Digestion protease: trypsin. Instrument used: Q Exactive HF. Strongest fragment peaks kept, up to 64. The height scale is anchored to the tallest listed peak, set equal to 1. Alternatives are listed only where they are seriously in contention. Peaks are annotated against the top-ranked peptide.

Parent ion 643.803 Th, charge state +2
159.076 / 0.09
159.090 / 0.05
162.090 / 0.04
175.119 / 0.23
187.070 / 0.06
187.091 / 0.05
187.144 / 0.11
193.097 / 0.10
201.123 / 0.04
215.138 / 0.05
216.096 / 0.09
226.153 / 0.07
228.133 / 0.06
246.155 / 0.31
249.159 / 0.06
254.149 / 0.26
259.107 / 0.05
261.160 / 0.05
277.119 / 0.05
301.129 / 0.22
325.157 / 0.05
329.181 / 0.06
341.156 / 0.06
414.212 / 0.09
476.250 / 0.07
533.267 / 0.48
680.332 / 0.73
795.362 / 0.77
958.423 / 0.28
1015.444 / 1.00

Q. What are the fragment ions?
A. {"175.119": "y(1) +R", "246.155": "y(2) +A", "476.250": "y(4) +TE", "533.267": "y(5) +G", "680.332": "y(6) +F", "795.362": "y(7) +D", "958.423": "y(8) +Y", "1015.444": "y(9) +G", "159.076": "b(2) +GT", "329.181": "b(4) +LG", "254.149": "b(3)-H2O", "187.144": "int(TL-CO)", "215.138": "int(TL)"}

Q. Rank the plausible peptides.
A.
  GTLGYDFGTEAR [99%]

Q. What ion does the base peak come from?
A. That's y(9) at m/z 1015.444, in other words the last 9 residues (GYDFGTEAR), charge 1+.

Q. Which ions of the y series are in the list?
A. y1, y2, y4, y5, y6, y7, y8 and y9.

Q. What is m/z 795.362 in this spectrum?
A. The ion y(7) gives the peak at m/z 795.362; it corresponds to the last 7 residues (DFGTEAR), charge 1+.

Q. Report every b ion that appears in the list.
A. b2 and b4.